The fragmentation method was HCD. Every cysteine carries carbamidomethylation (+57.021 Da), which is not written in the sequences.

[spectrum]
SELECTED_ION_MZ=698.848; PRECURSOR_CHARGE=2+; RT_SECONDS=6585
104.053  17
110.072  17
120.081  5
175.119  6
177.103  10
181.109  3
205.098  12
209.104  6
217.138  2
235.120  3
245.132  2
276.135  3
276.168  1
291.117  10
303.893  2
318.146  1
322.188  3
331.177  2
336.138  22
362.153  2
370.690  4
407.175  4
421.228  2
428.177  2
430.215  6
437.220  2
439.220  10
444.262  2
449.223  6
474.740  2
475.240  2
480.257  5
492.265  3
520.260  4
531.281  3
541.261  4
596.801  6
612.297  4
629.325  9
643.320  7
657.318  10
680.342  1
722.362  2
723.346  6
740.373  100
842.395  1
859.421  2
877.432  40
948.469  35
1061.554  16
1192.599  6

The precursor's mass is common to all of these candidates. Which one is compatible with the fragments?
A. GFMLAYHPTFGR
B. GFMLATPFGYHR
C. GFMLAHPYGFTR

Answer: C
Matched fragment ions of the b and y series: 14 for A, 14 for B and 19 for C.

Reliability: 0.99
Peak labels:
imm M: 104.053
imm H: 110.072
imm F: 120.081
y1: 175.119
a2: 177.103
int. AH-28: 181.109
b2: 205.098
int. AH: 209.104
int. ML-28: 217.138
int. HP: 235.120
int. ML: 245.132
y2: 276.168
int. PYG: 318.146
int. LAH: 322.188
b3: 336.138
y6^2: 370.690
a4: 421.228
y7-18^2: 430.215
y7^2: 439.220
b4: 449.223
y8^2: 474.740
y4: 480.257
a5: 492.265
b5: 520.260
y9^2: 531.281
y10^2: 596.801
a6: 629.325
y5: 643.320
b6: 657.318
y6-18: 722.362
y6-17: 723.346
y6: 740.373
y7-18: 859.421
y7: 877.432
y8: 948.469
y9: 1061.554
y10: 1192.599